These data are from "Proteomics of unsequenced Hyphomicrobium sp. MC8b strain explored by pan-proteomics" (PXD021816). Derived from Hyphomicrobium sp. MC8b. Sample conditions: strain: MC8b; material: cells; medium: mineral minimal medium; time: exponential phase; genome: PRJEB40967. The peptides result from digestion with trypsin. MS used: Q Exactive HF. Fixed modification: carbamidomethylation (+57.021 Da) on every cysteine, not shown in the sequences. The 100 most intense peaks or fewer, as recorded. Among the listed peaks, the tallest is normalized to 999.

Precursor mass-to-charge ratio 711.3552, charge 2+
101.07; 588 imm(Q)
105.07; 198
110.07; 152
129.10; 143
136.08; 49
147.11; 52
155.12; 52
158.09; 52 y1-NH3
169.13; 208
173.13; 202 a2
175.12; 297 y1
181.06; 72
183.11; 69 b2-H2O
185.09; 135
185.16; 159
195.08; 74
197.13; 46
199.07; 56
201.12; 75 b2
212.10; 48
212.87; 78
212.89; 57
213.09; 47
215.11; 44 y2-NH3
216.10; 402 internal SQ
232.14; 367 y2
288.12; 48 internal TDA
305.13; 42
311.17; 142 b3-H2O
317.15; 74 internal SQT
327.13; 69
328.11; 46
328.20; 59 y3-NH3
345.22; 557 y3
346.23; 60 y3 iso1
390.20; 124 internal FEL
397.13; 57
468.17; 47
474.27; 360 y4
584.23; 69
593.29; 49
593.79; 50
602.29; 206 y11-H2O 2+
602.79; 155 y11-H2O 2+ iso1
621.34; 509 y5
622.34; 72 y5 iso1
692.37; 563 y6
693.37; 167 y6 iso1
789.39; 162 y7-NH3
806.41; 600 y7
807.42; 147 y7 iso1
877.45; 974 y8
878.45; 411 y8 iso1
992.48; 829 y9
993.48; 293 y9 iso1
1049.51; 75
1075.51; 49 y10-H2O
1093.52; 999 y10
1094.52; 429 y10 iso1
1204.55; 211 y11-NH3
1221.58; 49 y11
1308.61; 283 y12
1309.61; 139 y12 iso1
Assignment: ISQTDANAFELGR, firm, 99%
Elemental formula: C60H96N18O22; Theoretical neutral mass: 1420.6947 Da; Bonds covered: 12 of 12; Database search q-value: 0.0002; From protein: Poly(R)-hydroxyalkanoic acid synthase (HYPDE_29853, N0BBY6); Position in protein: 241-253; Residues the ladder does not order: none